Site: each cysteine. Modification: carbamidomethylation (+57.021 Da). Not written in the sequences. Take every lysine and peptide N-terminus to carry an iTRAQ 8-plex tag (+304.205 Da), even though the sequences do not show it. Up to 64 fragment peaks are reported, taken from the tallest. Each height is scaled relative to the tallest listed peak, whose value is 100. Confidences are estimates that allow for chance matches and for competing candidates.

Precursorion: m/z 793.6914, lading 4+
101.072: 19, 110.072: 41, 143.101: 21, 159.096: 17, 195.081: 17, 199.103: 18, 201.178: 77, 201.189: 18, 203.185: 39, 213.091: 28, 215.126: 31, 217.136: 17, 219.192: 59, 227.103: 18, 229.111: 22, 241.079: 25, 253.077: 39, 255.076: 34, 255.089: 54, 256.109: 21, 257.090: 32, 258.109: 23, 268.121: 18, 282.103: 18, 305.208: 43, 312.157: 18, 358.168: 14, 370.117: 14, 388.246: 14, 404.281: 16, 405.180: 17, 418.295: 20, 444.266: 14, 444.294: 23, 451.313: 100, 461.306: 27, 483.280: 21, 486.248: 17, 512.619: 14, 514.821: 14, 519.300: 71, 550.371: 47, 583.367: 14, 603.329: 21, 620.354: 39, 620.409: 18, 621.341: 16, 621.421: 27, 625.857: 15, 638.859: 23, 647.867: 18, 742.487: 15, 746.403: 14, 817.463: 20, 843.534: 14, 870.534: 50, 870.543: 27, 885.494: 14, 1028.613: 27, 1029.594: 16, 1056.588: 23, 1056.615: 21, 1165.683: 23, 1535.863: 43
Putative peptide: RPIAQWHTLQVEEEVDAMLAVK [good, 90%]
PTMs: only the fixed ones
Molecular formula: C128[13C]14H231N37[15N]2O40S
Error: -0.2 ppm
Bonds covered: 8 of 21
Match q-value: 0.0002
Source protein: Synaptotagmin-1 (Syt1, P21707)
Protein positions: 399-420
Organism: Rattus norvegicus
Measured neutral mass: 3170.736 Da
Order not shown by the fragments: P2-A4, H7-T8, L9-Q10, V11-L19, A20-V21
Peak assignments:
* 451.313 = y_1
* 621.421 = y_3
* 461.306 = b_1
* 742.487 = b_4
* 870.543 = b_5
* 1056.615 = b_6
* 647.867 = b_8++
* 1535.863 = b_10
* 512.619 = b_10+++
* 638.859 = b_8-H2O++
* 110.072 = H immonium
* 305.208 = whole tag

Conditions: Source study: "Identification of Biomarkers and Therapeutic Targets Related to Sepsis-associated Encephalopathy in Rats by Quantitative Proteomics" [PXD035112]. Species sampled: Rattus norvegicus. Sample conditions: strain: Sprague-Dawley; material: whole brain tissue; time: 24 h after surgery; mixed groups: cecal ligation and puncture sepsis and sham surgery. Peptides were produced with trypsin as the protease. Note that the instrument was TripleTOF 5600.